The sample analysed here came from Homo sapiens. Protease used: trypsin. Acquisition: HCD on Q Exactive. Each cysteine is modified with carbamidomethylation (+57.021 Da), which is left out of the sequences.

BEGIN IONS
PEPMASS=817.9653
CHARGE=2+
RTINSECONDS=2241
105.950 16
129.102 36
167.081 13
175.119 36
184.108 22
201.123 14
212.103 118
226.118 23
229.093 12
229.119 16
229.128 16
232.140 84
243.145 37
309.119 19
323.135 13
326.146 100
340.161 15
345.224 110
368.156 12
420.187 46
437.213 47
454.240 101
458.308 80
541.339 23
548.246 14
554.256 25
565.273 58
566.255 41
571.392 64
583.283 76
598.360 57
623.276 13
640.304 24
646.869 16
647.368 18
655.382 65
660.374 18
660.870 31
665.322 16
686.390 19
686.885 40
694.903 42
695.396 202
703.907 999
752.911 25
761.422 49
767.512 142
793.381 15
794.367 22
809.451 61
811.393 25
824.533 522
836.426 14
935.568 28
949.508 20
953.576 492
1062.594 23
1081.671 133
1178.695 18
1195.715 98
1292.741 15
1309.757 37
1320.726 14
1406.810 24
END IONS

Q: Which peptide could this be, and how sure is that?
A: LDPNNKEGPVLILGR
P(correct): 99%
Other possibilities: -

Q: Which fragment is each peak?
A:
y1: 175.119
internal PN-CO: 184.108
a2: 201.123
internal PN: 212.103
internal NN: 229.093
b2: 229.119
y2: 232.140
internal NK: 243.145
internal PNN: 326.146
y3: 345.224
internal PNNK: 454.240
y4: 458.308
y10++: 541.339
b5: 554.256
y5: 571.392
internal PNNKE: 583.283
y11++: 598.360
internal PNNKEG: 640.304
y12-NH3++: 646.869
y12-NH3++ isotope: 647.368
y12++: 655.382
b6-NH3: 665.322
y13-H2O++: 694.903
y13-NH3++: 695.396
y13++: 703.907
y14-NH3++: 752.911
y14++: 761.422
y7: 767.512
b7-H2O: 793.381
b7-NH3: 794.367
precursor-NH3++: 809.451
b7: 811.393
y8: 824.533
y9-H2O: 935.568
y9: 953.576
y10: 1081.671
y11-NH3: 1178.695
y11: 1195.715
y12-NH3: 1292.741
y12: 1309.757
y13: 1406.810

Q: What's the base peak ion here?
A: m/z 703.907 = y13++; the last 13 residues (PNNKEGPVLILGR), charge 2+.

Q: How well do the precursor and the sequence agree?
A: Compared with the calculated m/z (817.9649), the error amounts to +0.5 ppm.